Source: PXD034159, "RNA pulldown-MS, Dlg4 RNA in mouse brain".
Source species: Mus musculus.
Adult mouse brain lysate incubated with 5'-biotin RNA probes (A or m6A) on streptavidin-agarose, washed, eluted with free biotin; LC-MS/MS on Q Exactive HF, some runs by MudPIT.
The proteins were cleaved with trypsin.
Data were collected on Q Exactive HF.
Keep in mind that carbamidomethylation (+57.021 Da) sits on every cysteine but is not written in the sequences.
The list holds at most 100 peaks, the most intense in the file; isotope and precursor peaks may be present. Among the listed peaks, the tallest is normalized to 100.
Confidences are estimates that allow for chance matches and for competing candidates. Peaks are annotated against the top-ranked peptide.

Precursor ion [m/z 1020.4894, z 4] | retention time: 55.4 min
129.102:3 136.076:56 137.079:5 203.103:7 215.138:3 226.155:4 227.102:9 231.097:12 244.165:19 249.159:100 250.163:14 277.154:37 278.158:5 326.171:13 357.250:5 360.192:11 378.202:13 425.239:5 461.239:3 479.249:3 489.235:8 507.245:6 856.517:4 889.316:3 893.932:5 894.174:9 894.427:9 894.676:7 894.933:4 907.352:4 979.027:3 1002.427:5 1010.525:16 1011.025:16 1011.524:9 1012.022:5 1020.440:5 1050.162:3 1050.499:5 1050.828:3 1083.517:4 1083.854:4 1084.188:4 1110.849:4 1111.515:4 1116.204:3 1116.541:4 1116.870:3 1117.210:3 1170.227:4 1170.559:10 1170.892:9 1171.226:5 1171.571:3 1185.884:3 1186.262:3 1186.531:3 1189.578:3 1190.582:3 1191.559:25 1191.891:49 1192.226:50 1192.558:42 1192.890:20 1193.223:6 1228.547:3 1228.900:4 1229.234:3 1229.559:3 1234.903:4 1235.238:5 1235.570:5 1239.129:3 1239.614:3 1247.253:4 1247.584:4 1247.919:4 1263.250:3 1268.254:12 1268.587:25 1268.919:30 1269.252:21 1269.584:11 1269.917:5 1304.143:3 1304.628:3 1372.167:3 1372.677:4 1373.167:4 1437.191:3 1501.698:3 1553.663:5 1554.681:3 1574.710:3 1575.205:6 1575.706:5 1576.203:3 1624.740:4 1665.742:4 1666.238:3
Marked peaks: y1-H2O = 129.102, imm. Y = 136.076, imm. Y iso1 = 137.079, int. TE-CO = 203.103, int. IT = 215.138, y2-H2O = 226.155, int. EP = 227.102, int. TE = 231.097, y2 = 244.165, a2 = 249.159, a2 iso1 = 250.163, b2 = 277.154, b2 iso1 = 278.158, int. PEV = 326.171, y3 = 357.250, b3-H2O = 360.192, b3 = 378.202, int. PEVV = 425.239, a4 = 479.249, b4-H2O = 489.235, b4 = 507.245, y7 = 856.517, y17^2 = 1010.525, y17^2 iso1 = 1011.025, y17^2 iso2 = 1011.524, y17^2 iso3 = 1012.022, y26^3 = 1050.162, y26^3 iso1 = 1050.499, y26^3 iso2 = 1050.828, y28^3 = 1116.204, y28^3 iso1 = 1116.541, y28^3 iso2 = 1116.870, y28^3 iso3 = 1117.210, y20^2 = 1189.578, y23^2 = 1372.167, y23^2 iso1 = 1372.677, y23^2 iso2 = 1373.167
Candidate sequences: {"YITEPEVVFEEHEVNEDIRPM(+15.99)TAFESDKEIELPK": "99%"}
PTMs: oxidation on M21
Cleavages seen: 11 of 33
Taxon: Mus musculus
Observed mass: 4077.928 Da